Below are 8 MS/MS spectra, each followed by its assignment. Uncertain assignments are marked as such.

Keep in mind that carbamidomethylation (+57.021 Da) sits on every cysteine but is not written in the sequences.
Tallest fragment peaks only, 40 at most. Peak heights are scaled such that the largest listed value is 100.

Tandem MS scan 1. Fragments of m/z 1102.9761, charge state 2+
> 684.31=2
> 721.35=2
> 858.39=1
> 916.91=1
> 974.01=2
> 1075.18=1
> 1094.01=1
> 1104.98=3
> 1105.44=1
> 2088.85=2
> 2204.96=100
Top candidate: CVDIDECTQVQHLCSQGR - 60%
Matched peaks: 2204.96 prec

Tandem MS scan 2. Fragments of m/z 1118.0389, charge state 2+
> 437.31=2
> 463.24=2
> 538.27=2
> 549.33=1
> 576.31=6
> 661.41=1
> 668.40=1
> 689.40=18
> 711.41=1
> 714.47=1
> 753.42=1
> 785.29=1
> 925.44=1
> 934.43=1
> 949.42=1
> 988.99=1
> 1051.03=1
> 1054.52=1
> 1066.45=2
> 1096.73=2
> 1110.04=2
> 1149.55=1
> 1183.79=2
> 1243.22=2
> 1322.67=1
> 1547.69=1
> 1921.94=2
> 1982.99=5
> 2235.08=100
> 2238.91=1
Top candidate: HDPLLIPGNDQIDNMDSNVK - 60%
Matched peaks: 463.24 b_4 | 576.31 b_5 | 661.41 a_6 | 689.40 b_6 | 1054.52 b_10-H2O | 1982.99 y_18 | 2235.08 prec

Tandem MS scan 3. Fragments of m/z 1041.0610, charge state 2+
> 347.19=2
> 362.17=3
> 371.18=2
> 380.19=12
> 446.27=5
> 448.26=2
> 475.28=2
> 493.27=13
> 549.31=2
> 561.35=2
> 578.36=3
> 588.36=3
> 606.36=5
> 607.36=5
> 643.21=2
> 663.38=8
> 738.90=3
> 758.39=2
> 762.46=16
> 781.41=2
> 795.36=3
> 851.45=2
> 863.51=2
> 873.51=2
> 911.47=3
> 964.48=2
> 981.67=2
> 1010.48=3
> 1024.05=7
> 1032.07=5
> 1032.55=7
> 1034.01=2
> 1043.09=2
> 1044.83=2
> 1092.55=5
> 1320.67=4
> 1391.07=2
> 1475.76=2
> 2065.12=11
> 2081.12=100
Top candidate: ELHLLGVQVQQFQDVATR - 90%
Matched peaks: 380.19 b_3 | 446.27 y_4 | 493.27 b_4 | 578.36 a_5 | 588.36 b_5-H2O | 606.36 b_5 | 663.38 b_6 | 762.46 b_7 | 851.45 y_15++ | 911.47 y_16-NH3++ | 964.48 y_8 | 1032.07 prec-H2O++ | 1032.55 prec-NH3++ | 1092.55 y_9 | 1475.76 y_13 | 2081.12 prec

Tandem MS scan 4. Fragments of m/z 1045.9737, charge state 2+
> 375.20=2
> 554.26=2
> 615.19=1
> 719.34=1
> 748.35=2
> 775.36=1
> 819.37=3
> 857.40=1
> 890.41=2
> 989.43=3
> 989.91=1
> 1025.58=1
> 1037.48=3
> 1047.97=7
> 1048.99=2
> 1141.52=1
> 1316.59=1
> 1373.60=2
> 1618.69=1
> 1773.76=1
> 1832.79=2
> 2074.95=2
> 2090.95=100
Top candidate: IFGGVEDGPEAEAAGHTYDR - 90%
Matched peaks: 375.20 b_4 | 554.26 y_4 | 748.35 y_6 | 775.36 b_8 | 819.37 y_7 | 890.41 y_8 | 989.43 y_19++ | 1316.59 y_12 | 1373.60 y_13 | 1773.76 y_17 | 2090.95 prec

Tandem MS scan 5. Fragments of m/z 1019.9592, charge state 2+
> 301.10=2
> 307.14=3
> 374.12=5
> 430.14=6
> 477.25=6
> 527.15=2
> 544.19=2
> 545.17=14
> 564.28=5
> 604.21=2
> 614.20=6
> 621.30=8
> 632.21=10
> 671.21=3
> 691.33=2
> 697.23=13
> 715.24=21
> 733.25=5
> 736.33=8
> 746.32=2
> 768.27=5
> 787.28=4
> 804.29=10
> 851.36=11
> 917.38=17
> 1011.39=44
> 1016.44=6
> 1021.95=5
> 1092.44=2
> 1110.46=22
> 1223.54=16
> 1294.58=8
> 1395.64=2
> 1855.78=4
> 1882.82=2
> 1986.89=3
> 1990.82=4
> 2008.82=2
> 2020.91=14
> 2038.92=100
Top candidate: CDIQMTQSPSSLSASVGDR - 60%; LM[Oxidation]SVDCRCHGVSGSCAVK - 10%
Different peptides fit this precursor.
Matched peaks under the best match: 691.33 y_7 | 2038.92 prec

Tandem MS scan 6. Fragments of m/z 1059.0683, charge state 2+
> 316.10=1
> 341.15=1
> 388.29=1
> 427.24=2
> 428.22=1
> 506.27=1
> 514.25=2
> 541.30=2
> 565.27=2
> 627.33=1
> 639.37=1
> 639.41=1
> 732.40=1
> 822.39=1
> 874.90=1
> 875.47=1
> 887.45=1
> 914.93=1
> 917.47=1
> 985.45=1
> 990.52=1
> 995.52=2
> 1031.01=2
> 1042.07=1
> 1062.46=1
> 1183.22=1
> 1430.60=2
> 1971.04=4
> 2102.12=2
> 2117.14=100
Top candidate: GLIDEVNQDFTNRINKLK - 60%
Matched peaks: 388.29 y_3 | 627.33 b_6 | 917.47 y_15++ | 1971.04 b_17 | 2117.14 prec

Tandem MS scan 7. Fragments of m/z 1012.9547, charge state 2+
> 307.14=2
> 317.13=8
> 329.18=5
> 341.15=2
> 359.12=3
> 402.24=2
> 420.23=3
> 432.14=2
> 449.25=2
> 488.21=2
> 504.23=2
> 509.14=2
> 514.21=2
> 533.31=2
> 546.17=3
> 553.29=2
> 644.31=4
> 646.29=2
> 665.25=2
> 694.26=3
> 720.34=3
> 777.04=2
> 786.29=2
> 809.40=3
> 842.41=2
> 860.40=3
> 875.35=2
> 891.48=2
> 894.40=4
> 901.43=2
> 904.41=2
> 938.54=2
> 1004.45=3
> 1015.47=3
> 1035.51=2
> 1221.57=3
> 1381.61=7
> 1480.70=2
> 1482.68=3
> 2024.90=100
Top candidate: GCVLDVCMGGGDRDILCK - 90%
Matched peaks: 307.14 y_2 | 317.13 b_3 | 420.23 y_3 | 533.31 y_4 | 644.31 b_6 | 1004.45 prec-NH3++ | 1221.57 y_11 | 1381.61 y_12 | 2024.90 prec

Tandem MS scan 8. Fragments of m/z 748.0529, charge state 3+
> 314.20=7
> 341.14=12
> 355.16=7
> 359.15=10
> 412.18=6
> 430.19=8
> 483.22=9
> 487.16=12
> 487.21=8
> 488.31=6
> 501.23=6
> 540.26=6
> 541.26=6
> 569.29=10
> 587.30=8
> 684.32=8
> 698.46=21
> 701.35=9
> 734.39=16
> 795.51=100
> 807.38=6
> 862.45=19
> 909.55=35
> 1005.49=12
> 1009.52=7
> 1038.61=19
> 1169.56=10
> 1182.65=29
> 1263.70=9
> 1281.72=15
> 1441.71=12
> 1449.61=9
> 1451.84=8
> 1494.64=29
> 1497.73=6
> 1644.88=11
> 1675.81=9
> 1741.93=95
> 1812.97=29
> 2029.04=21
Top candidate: AAASEAPQDVTYAQLHSLTLR - 90%
Matched peaks: 341.14 int PQD | 412.18 b_5-H2O | 430.19 b_5 | 483.22 b_6-H2O | 501.23 b_6 | 862.45 y_15-H2O++ | 1038.61 y_9 | 1644.88 y_14 | 1741.93 y_15 | 1812.97 y_16 | 2029.04 y_18

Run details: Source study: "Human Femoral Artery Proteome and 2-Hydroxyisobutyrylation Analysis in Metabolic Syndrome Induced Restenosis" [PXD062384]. Sample organism: Homo sapiens. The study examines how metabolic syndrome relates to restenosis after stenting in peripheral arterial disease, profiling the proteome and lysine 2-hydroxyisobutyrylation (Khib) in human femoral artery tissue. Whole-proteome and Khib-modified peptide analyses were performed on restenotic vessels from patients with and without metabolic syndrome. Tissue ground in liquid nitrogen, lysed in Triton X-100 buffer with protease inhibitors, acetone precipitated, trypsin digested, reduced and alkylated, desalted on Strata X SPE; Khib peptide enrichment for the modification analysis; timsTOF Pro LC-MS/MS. The proteins were cleaved with trypsin. Acquisition instrument: timsTOF Pro. Charge deconvolution was applied to those fragments whose charge was readable.